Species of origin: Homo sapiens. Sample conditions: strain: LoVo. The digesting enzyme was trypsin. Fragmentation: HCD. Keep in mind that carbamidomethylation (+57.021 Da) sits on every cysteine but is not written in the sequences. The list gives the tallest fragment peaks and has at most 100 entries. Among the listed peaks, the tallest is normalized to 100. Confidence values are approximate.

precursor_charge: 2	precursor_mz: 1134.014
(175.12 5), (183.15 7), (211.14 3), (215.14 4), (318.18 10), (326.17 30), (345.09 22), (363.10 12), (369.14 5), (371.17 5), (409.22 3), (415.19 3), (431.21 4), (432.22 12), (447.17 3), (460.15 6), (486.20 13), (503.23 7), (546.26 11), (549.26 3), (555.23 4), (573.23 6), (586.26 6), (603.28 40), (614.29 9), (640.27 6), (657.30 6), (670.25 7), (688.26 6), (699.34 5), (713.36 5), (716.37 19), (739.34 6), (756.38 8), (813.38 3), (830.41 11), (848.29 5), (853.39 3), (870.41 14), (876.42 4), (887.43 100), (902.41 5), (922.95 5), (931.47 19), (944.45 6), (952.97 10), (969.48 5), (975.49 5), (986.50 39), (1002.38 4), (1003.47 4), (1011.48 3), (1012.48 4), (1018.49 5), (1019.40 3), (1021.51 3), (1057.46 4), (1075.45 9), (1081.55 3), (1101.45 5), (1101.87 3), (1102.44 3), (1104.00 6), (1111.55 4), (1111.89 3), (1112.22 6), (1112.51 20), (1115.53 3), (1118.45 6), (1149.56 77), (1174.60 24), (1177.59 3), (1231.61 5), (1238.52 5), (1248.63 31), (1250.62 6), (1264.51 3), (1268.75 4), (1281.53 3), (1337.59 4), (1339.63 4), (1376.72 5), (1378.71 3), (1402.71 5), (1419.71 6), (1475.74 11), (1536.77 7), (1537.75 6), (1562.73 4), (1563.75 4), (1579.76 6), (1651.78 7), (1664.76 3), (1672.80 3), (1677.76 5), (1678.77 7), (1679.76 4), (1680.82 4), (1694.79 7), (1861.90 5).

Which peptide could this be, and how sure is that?
#1 DSCPLDCK(carb)VYVGNLGNNGNK: secure

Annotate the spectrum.
887.43 y9+; 1149.56 y11+; 603.28 y6+; 986.50 y10+; 1248.63 y12+; 326.17 int(PLD); 345.09 b3-H2O+; 716.37 y7+; 870.41 y9-NH3+; 486.20 int(CPLD); 432.22 y4+; 363.10 b3+; 830.41 y8+; 546.26 y5+; 952.97 y17++; 318.18 y3+; 183.15 int(PL-CO); 670.25 b6-H2O+; 1678.77 y15-NH3+ iso1; 1694.79 y15+; 586.26 y6-NH3+; 944.45 y17-NH3++; 1579.76 y14+; 460.15 b4+; 1118.45 b9+; 573.23 b5+; 688.26 b6+; 657.30 int(PLDCK(carb)); 1677.76 y15-NH3+; 969.48 y10-NH3+; 1402.71 y13-NH3+; 1231.61 y12-NH3+; 371.17 int(CPL); 699.34 y7-NH3+; 848.29 b7+; 555.23 b5-H2O+; 1563.75 y14-NH3+ iso1; 431.21 int(CK(carb)V); 1562.73 y14-NH3+; 813.38 y8-NH3+; 415.19 y4-NH3+; 1019.40 b8+; 1264.51 b10-NH3+; 447.17 int(DCK(carb)); 1281.53 b10+; 211.14 int(PL)

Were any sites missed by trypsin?
Missed cleavages: none.

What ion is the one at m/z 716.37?
m/z 716.37 is identified as y7+, representing the last 7 residues (LGNNGNK), charge 1+.

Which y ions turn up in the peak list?
y3, y4, y5, y6, y7, y8, y9, y10, y11, y12, y14, y15 and y17.

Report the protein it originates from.
Serine/arginine-rich splicing factor 3 (SRSF3, P84103), residues 4 to 23.